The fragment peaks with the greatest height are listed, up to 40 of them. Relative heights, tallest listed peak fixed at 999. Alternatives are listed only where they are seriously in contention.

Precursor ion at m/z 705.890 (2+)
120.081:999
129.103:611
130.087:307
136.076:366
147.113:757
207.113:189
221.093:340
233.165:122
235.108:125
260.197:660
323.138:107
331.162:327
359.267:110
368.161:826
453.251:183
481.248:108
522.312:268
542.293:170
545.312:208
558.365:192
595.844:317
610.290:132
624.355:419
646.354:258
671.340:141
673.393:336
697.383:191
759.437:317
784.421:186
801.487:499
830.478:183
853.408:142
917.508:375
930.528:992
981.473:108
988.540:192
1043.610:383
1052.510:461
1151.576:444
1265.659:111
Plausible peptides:
* YGFIEKDQAVIK	near certain
Modifications: none
Calculated monoisotopic mass: 1409.7555 Da
Share of listed intensity explained: 76%
Bond coverage: 11 of 11
Precursor neutral mass: 1409.765 Da
Explained peaks: imm(F) 120.081, y1-H2O 129.103, y1-NH3 130.087, imm(Y) 136.076, y1 147.113, b2 221.093, y2 260.197, y3 359.267, b3 368.161, a4 453.251, b4 481.248, y9 2+ 522.312, y5 558.365, y10 2+ 595.844, b5 610.290, y11 2+ 624.355, y6 673.393, y7 801.487, b7 853.408, y8 930.528, b8 981.473, y9 1043.610, b9 1052.510, b10 1151.576

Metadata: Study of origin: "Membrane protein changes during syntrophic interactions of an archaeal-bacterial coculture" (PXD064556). The study's record names Nitratidesulfovibrio vulgaris str. Hildenborough and Methanococcus maripaludis S2. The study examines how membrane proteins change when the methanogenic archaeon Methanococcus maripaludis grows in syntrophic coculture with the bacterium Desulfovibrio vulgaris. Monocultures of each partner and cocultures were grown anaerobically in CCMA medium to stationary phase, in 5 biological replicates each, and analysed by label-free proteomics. Experimental condition: treatment: monoculture; material: whole cells; medium: CCMA medium, anaerobic, 37 °C; time: stationary phase. Enzyme: trypsin. Fragmentation: HCD; instrument: Orbitrap Exploris 480.